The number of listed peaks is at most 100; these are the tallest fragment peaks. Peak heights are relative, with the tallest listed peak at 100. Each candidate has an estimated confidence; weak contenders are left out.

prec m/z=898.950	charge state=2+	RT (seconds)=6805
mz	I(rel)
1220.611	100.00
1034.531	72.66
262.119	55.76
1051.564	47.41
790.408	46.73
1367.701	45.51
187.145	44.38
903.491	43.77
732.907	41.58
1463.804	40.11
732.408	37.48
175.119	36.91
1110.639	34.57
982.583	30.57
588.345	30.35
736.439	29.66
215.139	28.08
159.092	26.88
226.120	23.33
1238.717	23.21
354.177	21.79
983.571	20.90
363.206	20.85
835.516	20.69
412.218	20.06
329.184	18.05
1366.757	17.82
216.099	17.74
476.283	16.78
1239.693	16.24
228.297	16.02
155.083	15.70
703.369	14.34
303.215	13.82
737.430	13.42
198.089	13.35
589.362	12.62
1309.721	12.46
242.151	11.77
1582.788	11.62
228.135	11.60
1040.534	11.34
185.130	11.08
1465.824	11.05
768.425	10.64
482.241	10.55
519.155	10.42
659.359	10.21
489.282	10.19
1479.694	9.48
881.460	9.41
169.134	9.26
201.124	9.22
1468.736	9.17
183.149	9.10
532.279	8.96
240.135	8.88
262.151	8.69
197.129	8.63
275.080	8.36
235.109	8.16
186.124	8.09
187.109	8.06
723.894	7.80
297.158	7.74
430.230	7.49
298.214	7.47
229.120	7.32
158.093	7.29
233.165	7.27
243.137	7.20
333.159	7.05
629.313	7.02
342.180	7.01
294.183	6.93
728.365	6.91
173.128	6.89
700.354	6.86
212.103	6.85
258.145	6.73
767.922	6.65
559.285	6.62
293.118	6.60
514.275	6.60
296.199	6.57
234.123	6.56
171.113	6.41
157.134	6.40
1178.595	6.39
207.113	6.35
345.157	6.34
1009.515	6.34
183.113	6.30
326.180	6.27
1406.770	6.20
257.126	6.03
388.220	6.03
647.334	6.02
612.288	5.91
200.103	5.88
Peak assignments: y1 (175.119), y2 (262.151), y4 (489.282), y5 (588.345), y6 (703.369), y7 (790.408), y8 (903.491), y9 (1034.531), y10 (1220.611), y11 (1367.701), y12 (1468.736), y13 (1582.788), b2 (215.139), b3 (329.184), b4 (430.230), y1-17 (158.093), b2-18 (197.129), b4-18 (412.218), b5-18 (559.285), a2 (187.145), imm W (159.092)
Likeliest peptide: TLNTFWMLSDVNLSR [very strong]
Mods: none
Theoretical neutral mass: 1795.8927 Da
Backbone bonds with an ion: 12 of 14
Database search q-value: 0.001
Precursor neutral mass: 1795.885 Da
Termini: one end was not made by the enzyme
Stretches of unproven order: T1-L2, N12-L13

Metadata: This sample is of Bombyx mori origin. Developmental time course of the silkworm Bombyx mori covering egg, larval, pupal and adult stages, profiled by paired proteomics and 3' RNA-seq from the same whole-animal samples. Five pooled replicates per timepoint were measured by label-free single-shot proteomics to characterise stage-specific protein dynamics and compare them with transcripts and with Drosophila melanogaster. Conditions of this sample: material: whole animal; time: egg, freshly laid (white); stage: egg. Proteins were proteolysed with trypsin. Measured on Orbitrap Exploris 480 (HCD).